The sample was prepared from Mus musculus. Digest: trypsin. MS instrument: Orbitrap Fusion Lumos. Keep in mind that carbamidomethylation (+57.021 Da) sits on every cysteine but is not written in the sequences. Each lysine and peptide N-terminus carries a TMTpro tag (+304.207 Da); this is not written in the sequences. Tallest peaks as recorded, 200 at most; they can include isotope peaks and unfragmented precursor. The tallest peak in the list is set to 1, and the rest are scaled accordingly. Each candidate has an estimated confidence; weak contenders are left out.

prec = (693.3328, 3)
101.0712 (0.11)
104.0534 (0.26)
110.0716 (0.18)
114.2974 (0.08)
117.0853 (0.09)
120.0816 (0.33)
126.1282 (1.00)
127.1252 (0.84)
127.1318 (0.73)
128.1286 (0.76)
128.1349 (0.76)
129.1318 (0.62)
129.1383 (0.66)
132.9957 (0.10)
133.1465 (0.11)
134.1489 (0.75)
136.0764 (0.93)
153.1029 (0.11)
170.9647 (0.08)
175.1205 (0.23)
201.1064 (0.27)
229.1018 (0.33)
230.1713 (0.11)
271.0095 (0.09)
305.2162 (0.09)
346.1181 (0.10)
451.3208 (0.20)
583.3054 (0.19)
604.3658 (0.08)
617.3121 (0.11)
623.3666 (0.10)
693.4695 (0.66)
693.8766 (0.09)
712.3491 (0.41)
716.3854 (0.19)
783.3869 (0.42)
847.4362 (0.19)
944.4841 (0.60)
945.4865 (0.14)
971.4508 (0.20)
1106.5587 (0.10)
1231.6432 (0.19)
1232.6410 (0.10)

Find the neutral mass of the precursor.
Computed: 2076.977 Da. Method: (m/z − 1.00728) × 3.

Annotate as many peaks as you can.
175.1205 → y_1
617.3121 → y_4
716.3854 → y_5
847.4362 → y_6
944.4841 → y_7
583.3054 → b_2
712.3491 → b_3
783.3869 → b_4
971.4508 → b_6
201.1064 → int. PM-28
229.1018 → int. PM
101.0712 → imm(Q)
104.0534 → imm(M)
136.0764 → imm(Y)
305.2162 → intact tag
126.1282 → tag reporter
127.1252 → tag reporter
127.1318 → tag reporter
128.1286 → tag reporter
128.1349 → tag reporter
129.1318 → tag reporter
129.1383 → tag reporter
133.1465 → tag reporter
134.1489 → tag reporter
945.4865 → y_7 iso1

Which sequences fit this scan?
YDEAMGYPMVQQWR (secure, 99%)

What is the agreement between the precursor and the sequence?
By calculation the m/z is 693.3313, which means an error of +2.1 ppm.